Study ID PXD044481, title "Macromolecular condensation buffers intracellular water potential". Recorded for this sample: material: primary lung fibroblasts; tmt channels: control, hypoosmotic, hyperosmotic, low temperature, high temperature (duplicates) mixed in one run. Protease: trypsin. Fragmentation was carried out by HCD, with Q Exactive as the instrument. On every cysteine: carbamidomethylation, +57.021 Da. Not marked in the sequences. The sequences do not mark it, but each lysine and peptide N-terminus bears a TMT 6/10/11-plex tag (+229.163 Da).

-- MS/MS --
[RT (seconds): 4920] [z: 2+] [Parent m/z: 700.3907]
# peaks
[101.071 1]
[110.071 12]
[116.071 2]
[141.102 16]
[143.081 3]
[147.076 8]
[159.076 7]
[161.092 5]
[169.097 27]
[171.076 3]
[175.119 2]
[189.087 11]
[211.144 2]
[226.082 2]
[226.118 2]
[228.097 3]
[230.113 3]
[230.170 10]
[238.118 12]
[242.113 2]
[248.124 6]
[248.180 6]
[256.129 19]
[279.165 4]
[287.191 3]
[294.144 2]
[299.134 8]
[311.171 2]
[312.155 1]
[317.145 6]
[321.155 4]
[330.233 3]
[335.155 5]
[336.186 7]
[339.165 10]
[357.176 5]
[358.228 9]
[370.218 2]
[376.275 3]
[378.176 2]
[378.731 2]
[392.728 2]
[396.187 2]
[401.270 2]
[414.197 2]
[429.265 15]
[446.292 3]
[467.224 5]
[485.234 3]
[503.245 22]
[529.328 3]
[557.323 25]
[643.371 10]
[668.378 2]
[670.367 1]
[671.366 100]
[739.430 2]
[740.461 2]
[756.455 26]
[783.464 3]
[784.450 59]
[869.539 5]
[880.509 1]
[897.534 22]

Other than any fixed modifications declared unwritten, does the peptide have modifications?
None to report.

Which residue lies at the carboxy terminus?
A = alanine.

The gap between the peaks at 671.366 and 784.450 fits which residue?
The gap comes to 113.084. The residue that fits is leucine or isoleucine (L/I), residue mass 113.084.

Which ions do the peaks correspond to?
- 147.076: y(2) +GA
- 248.124: y(3) +T
- 335.155: y(4) +S
- 503.245: y(6) +PA
- 287.191: b(1) +G
- 358.228: b(2) +A
- 429.265: b(3) +A
- 557.323: b(4) +Q
- 671.366: b(5) +N
- 784.450: b(6) +I
- 897.534: b(7) +I
- 230.113: y(3)-H2O
- 317.145: y(4)-H2O
- 485.234: y(6)-H2O
- 880.509: b(7)-NH3
- 330.233: a(2)
- 401.270: a(3)
- 529.328: a(4)
- 643.371: a(5)
- 756.455: a(6)
- 869.539: a(7)
- 141.102: internal PA-CO
- 143.081: internal AA
- 159.076: internal AS
- 161.092: internal ST-CO
- 169.097: internal PA
- 171.076: internal ST-H2O
- 189.087: internal ST
- 211.144: internal IP
- 238.118: internal PAS-H2O
- 256.129: internal PAS
- 357.176: internal PAST
- 414.197: internal PASTG
- 101.071: imm Q
- 230.170: whole tag

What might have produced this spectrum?
GAAQNIIPASTGA 99%

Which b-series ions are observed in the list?
b1, b2, b3, b4, b5, b6 and b7.

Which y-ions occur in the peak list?
y2, y3, y4 and y6.

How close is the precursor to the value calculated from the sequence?
That is an error of -0.1 ppm, since the calculated m/z is 700.3908.